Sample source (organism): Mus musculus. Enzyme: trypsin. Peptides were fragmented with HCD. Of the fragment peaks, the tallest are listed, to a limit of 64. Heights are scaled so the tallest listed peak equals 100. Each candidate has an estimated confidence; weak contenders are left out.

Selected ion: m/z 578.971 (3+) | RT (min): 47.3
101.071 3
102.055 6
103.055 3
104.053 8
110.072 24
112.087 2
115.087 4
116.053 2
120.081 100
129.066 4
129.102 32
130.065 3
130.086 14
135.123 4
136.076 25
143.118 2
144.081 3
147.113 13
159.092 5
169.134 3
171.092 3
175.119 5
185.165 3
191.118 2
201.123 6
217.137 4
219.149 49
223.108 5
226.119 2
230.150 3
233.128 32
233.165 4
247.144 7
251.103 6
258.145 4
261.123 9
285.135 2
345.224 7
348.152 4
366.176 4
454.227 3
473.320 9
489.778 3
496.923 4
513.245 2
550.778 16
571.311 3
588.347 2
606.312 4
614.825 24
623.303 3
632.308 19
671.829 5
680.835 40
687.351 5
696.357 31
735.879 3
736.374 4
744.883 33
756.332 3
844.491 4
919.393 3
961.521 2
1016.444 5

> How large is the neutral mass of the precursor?
Neutral mass = 3 × (m/z − 1.00728) = 1733.891 Da.

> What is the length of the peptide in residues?
14 residues long.

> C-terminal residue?
Lysine (K)

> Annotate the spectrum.
R-NH3 immonium at 112.087, F immonium at 120.081, y1-H2O at 129.102, y1-NH3 at 130.086, Y immonium at 136.076, y1 at 147.113, a2 at 219.149, YS-CO internal at 223.108, PY-CO internal at 233.128, b2 at 247.144, YS internal at 251.103, PY internal at 261.123, y4 at 473.320, y8^2+ at 489.778, y12^3+ at 496.923, y9^2+ at 571.311, y5 at 588.347, y10-NH3^2+ at 606.312, y10^2+ at 614.825, y11-H2O^2+ at 687.351, y11^2+ at 696.357, y12-H2O^2+ at 735.879, y12-NH3^2+ at 736.374, y12^2+ at 744.883, y8-NH3 at 961.521

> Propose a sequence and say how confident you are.
  FVPYSYFSRDVARK (confidence 99%)